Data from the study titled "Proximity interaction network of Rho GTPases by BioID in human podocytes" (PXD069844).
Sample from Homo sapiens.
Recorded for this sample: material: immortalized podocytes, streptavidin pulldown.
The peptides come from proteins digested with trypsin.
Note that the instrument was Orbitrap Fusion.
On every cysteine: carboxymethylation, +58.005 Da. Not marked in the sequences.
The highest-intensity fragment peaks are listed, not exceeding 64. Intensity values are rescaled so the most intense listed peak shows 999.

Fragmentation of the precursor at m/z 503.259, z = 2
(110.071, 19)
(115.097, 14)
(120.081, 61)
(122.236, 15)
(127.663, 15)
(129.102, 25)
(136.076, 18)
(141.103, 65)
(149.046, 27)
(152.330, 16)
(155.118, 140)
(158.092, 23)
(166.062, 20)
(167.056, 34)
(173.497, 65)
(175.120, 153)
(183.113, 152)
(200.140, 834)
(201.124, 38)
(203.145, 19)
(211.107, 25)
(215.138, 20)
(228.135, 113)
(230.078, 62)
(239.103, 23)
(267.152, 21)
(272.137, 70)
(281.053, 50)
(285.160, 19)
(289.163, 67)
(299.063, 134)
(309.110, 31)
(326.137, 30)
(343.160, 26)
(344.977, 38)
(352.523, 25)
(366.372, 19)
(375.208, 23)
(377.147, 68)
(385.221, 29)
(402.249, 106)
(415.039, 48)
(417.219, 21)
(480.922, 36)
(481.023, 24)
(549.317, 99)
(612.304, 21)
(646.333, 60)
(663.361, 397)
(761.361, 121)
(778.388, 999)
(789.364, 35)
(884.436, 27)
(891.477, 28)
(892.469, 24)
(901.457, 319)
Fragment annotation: y1+ (175.120), y2+ (289.163), y3+ (402.249), y4+ (549.317), y5+ (663.361), y6+ (778.388), y7+ (891.477), b2+ (228.135), b3+ (343.160), y1-NH3+ (158.092), y2-NH3+ (272.137), y3-NH3+ (385.221), y5-NH3+ (646.333), y6-NH3+ (761.361), b2-NH3+ (211.107), b3-NH3+ (326.137), a2+ (200.140), internal DN (230.078), internal DNF (377.147), immonium F (120.081)
Leading candidate: NIDNFLNR (high, 99%)
Molecular formula: C43H68N14O14 | Explained intensity: 67% | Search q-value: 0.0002 | Protein's organism: Homo sapiens | Precursor neutral mass: 1004.503 Da | Residues whose order the peaks leave open: none